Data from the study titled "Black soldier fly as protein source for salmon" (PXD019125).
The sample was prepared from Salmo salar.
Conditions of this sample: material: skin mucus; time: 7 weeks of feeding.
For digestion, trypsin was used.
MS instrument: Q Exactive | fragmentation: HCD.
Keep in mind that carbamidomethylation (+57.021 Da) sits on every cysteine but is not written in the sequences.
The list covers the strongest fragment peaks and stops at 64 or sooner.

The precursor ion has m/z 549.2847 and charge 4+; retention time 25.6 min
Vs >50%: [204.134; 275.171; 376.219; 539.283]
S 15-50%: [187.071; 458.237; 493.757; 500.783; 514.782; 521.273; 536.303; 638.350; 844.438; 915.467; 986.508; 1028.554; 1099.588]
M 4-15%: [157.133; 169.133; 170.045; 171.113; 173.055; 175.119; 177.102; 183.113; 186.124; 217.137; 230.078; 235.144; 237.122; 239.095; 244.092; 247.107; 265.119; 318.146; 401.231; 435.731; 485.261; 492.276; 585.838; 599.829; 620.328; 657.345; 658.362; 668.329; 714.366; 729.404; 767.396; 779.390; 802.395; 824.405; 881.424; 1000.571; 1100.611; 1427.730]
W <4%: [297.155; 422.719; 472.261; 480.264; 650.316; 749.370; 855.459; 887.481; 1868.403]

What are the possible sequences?
IMRKEADAIAVDGGEVYTAGK
Posterior probability: 99%
Other candidates: none found

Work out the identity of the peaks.
  171.113 int(AV)
  173.055 int(DG)
  186.124 y2-H2O+
  187.071 int(AD)
  204.134 y2+
  217.137 a2+
  230.078 int(DGG)
  237.122 int(YT-CO)
  244.092 int(GGE)
  247.107 int(YT-H2O)
  265.119 int(YT)
  275.171 y3+
  376.219 y4+
  401.231 b3+
  422.719 b7++
  458.237 b8++
  514.782 b9++
  521.273 y5-H2O+
  539.283 y5+
  599.829 b11++
  620.328 y6-H2O+
  638.350 y6+
  657.345 b12++
  658.362 b5+
  714.366 b14++
  729.404 b6+
  749.370 y7-H2O+
  767.396 y7+
  824.405 y8+
  844.438 b7+
  881.424 y9+
  915.467 b8+
  1028.554 b9+
  1099.588 b10+
  1427.730 b14+

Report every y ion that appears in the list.
y2, y3, y4, y5, y6, y7, y8 and y9.